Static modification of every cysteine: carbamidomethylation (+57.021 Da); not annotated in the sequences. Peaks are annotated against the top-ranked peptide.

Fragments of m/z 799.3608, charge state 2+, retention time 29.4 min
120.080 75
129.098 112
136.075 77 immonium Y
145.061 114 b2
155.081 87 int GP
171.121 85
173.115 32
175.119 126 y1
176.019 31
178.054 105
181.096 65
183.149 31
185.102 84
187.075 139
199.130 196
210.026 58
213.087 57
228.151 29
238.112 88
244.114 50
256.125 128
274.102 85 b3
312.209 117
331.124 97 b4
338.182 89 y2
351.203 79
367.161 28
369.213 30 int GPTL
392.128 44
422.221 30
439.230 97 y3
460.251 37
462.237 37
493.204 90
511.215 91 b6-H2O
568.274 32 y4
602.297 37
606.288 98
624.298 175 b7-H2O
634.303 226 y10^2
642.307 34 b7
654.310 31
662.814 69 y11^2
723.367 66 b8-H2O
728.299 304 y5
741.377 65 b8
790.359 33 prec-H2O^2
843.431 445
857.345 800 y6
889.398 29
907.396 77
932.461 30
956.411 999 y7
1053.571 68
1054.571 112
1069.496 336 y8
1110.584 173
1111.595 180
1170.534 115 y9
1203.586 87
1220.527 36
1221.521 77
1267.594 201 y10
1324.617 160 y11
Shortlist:
1. SGEGPTLVECETYR, probability 99%
Molecular formula: C66H104N18O26S; Precursor mass error: -1.2 ppm; Explained intensity: 58%; Cleavages seen: 12 of 13; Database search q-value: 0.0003; Measured neutral mass: 1596.707 Da; Residues whose order the peaks leave open: S1-G2

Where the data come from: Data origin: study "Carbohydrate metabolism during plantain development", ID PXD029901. Origin (species): Musa AAB Group. The sample: material: fruit pulp; extract: phenol extraction, ammonium acetate precipitation, tryptic digest. Protein cleavage by trypsin. The mass spectrometer used for acquisition was Q Exactive.